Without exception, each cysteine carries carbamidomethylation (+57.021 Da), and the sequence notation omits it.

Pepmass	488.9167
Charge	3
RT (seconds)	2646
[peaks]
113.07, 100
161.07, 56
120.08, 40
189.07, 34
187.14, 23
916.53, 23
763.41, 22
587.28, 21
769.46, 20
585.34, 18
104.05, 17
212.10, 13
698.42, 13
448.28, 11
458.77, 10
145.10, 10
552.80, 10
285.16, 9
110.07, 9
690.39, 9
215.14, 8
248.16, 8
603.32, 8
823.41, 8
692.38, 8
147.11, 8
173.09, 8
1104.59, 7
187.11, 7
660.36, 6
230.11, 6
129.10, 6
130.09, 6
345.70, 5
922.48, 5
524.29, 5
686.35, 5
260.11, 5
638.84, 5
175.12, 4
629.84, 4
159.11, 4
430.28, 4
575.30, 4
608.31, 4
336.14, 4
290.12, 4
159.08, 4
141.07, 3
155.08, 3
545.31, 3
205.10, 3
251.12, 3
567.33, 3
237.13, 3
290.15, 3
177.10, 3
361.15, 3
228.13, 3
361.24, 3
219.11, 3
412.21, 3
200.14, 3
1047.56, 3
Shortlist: {"GMATGMFAIHSLTK": 0.99}
Mods: none
Chemical formula: C64H105N17O18S2
Precursor mass error: +1.2 ppm
Cleavages seen: 12 of 13
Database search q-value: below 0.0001
Taxon: Photorhabdus laumondii
Neutral mass: 1463.728 Da
Annotation:
| m/z | ion |
|---|---|
| 147.11 | y1+ +K |
| 248.16 | y2+ +T |
| 361.24 | y3+ +L |
| 448.28 | y4+ +S |
| 585.34 | y5+ +H |
| 698.42 | y6+ +I |
| 769.46 | y7+ +A |
| 916.53 | y8+ +F |
| 458.77 | y8++ |
| 1047.56 | y9+ +M |
| 524.29 | y9++ |
| 1104.59 | y10+ +G |
| 552.80 | y10++ |
| 603.32 | y11++ +T |
| 638.84 | y12++ +A |
| 189.07 | b2+ +GM |
| 260.11 | b3+ +A |
| 361.15 | b4+ +T |
| 129.10 | y1-H2O+ |
| 130.09 | y1-NH3+ |
| 567.33 | y5-H2O+ |
| 629.84 | y12-H2O++ |
| 161.07 | a2+ |
| 141.07 | int. TG-H2O |
| 145.10 | int. AT-CO |
| 155.08 | int. AT-H2O |
| 159.08 | int. TG |
| 173.09 | int. AT |
| 187.14 | int. LT-CO |
| 212.10 | int. ATG-H2O |
| 215.14 | int. LT |
| 219.11 | int. FA |
| 230.11 | int. ATG |
| 290.12 | int. TGM |
| 336.14 | int. GMF |
| 104.05 | immonium M |
| 110.07 | immonium H |
| 120.08 | immonium F |
Apparently also in the isolation window: FGLNIVHVPAEDR, 3+, precursor 489.60. Ions: y1+ 175.12, b2+ 205.10, y2+ 290.15, b5+ 545.31, y5+ 587.28, y6+ 686.35, y7+ 823.41, y8+ 922.48

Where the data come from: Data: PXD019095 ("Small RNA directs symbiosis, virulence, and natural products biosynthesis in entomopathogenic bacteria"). Taxon: Photorhabdus laumondii. Peptides were produced with trypsin as the protease. Instrument: Q Exactive.